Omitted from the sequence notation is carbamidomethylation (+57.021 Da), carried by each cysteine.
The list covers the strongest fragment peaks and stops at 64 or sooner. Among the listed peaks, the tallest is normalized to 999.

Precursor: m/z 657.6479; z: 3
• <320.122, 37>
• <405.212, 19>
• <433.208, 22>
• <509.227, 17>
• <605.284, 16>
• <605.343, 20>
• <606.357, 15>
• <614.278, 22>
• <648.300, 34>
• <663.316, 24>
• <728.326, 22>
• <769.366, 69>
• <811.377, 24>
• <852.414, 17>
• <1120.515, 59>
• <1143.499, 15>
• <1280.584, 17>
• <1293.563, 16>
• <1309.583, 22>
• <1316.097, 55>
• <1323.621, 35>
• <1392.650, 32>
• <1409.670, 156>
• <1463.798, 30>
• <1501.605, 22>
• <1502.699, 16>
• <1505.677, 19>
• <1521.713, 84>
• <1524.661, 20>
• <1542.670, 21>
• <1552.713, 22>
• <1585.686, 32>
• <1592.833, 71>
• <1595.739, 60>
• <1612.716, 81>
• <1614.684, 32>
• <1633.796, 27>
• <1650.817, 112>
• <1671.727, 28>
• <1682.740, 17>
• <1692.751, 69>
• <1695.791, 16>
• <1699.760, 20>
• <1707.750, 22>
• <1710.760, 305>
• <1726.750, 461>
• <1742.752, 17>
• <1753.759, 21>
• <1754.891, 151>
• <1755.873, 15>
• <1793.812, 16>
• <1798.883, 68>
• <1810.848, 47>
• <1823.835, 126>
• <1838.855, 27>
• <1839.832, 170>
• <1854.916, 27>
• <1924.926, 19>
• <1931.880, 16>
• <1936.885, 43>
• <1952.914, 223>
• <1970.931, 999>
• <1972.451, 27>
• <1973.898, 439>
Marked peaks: no assignments
Top hit: no reliable match

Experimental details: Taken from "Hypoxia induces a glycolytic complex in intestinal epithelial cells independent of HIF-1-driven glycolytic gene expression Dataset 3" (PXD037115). The specimen is from Homo sapiens. The sample: strain: Caco-2; material: cells. Enzymatic digestion was performed using trypsin. For these measurements the instrument was Q Exactive. Peaks come from MaxQuant's processed lists, in which most multiply charged fragments are given as 1+.